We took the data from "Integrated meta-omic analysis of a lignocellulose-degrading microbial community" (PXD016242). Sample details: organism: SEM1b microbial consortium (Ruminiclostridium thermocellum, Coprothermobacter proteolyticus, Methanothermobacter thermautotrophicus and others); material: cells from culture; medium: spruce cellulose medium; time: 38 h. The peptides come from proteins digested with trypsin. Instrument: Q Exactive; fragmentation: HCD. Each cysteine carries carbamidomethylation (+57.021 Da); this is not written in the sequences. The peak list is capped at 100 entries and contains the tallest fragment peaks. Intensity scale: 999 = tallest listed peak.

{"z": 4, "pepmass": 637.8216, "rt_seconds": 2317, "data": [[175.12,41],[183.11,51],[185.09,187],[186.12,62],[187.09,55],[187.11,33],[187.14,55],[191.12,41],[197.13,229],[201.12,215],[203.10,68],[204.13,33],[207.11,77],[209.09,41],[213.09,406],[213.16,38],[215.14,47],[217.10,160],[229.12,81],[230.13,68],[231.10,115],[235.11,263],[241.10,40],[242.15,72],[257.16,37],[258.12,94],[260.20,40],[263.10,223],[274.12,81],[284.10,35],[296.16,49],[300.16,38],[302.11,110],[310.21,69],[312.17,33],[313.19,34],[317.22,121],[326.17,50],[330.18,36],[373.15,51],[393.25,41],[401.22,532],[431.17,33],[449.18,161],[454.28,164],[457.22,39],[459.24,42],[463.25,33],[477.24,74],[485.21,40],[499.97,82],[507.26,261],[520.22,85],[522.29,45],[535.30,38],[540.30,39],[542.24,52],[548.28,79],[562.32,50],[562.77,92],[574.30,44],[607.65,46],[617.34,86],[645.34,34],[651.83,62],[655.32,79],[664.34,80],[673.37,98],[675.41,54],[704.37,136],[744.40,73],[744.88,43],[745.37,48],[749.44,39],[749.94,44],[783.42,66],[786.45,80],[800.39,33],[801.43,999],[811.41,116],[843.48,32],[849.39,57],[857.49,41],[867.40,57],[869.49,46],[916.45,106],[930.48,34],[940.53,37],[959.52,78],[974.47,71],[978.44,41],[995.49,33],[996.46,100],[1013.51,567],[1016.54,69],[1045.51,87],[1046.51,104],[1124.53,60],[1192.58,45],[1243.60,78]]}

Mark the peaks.
mz,ion
185.09,internal-PS
186.12,internal-GK
187.14,internal-LT-CO
197.13,internal-PV
203.10,internal-TE-CO
213.09,internal-PD
213.16,internal-VL
215.14,internal-LT
230.13,internal-WA-CO
231.10,internal-TE
235.11,a2
258.12,internal-WA
260.20,y2
263.10,b2
274.12,internal-DW-CO
302.11,internal-DW
310.21,internal-PVL
317.22,y3
330.18,internal-GSGK
373.15,internal-DWA
401.22,y7 2+
431.17,b3-H2O
449.18,b3
454.28,y4
485.21,internal-PSYH
507.26,y9 2+
520.22,b4
540.30,internal-PVLTE
542.24,internal-PSYHG
562.77,y10-H2O 2+
617.34,y5
655.32,internal-PSYHGL
704.37,y6
783.42,y7-H2O
801.43,y7
849.39,b8
916.45,y8
978.44,b9-H2O
995.49,y9-H2O
996.46,b9
1013.51,y9
1124.53,y10-H2O
1192.58,b11
1243.60,y11

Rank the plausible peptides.
FDWAGSGKFPVLTEPDPSYHGLK (99%)

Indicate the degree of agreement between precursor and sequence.
By calculation the m/z is 637.8181, which means an error of +5.4 ppm.

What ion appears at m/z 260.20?
The peak at m/z 260.20 comes from y2, that is, the last 2 residues (LK), charge 1+.

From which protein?
O-acetylhomoserine/O-acetylserine sulfhydrylase (Cthe_1842, A3DGI4, Acetivibrio thermocellus), residues 228 to 250.